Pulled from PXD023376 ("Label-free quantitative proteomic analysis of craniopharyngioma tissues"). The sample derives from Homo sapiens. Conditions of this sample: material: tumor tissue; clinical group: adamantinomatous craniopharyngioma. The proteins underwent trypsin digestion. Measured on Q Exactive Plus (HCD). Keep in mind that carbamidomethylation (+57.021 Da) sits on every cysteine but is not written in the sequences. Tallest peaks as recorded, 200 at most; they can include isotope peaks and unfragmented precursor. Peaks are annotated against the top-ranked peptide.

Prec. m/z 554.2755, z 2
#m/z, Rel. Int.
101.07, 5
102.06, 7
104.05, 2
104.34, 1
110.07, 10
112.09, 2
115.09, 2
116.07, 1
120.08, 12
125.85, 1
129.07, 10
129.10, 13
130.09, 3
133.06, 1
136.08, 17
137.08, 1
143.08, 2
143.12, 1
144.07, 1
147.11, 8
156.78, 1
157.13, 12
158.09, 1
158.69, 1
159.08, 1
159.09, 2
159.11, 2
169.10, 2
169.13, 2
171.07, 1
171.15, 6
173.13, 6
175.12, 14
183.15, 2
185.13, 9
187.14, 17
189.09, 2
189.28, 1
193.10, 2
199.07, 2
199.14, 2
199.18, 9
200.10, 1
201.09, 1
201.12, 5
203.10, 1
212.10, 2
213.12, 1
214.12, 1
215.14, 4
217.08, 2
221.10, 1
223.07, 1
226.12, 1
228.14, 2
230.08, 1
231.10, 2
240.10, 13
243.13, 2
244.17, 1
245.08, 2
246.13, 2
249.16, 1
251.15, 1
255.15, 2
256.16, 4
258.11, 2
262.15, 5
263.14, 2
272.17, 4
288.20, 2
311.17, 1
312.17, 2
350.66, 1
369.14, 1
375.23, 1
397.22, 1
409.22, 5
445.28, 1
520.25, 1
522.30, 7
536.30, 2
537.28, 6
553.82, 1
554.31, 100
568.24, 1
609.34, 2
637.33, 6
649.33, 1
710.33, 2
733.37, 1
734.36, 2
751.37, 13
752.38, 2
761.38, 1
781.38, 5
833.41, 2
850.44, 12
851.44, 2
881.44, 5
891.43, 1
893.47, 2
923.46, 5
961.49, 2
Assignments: 101.07: Imm-Q, 102.06: a1, 112.09: Imm-R-NH3, 120.08: Imm-F, 158.09: y1-NH3, 175.12: y1, 240.10: b2-H2O, 258.11: b2, 262.15: y2, 409.22: y3, 522.30: y4, 568.24: b5-H2O, 637.33: y5, 733.37: y6-H2O, 734.36: y6-NH3, 751.37: y6, 833.41: y7-NH3, 850.44: y7, 851.44: y7 iso1, 961.49: y8-NH3
Possible identities: {"EQVNDLFSR": "99%"}
Mods: none
Precursor mass error: +0.7 ppm
Explained intensity: 25%
Bond coverage: 7 of 8
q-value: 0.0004